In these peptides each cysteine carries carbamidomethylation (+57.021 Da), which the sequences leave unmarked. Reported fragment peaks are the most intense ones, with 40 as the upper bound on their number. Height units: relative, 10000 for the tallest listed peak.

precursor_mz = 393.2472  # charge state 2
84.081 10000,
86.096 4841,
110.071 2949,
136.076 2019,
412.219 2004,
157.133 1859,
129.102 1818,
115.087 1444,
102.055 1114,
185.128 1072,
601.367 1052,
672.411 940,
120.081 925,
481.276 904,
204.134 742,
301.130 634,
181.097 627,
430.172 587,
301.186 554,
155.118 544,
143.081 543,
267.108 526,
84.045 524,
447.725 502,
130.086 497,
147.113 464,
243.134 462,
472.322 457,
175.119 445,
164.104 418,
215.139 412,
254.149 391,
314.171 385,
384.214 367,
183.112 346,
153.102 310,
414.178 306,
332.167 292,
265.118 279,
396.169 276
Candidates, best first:
1. LAELIAR 90%
Modifications: none
Formula: C35H64N10O10
Theoretical neutral mass: 784.4807 Da
Error: -1.1 ppm
Explained intensity: 30%
Backbone bonds with an ion: 4 of 6
Measured neutral mass: 784.480 Da
Ions assigned: 84.045 [E-H2O immonium]; 86.096 [L/I immonium]; 102.055 [E immonium]; 157.133 [a2]; 175.119 [y1]; 185.128 [b2]; 301.186 [y5(2+)]; 314.171 [b3]; 472.322 [y4]; 601.367 [y5]; 672.411 [y6]

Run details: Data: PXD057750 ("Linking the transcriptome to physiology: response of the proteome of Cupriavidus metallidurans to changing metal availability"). Taxonomy: Cupriavidus metallidurans CH34. The protease here was trypsin. Recorded with HCD fragmentation (instrument: Orbitrap Exploris 480).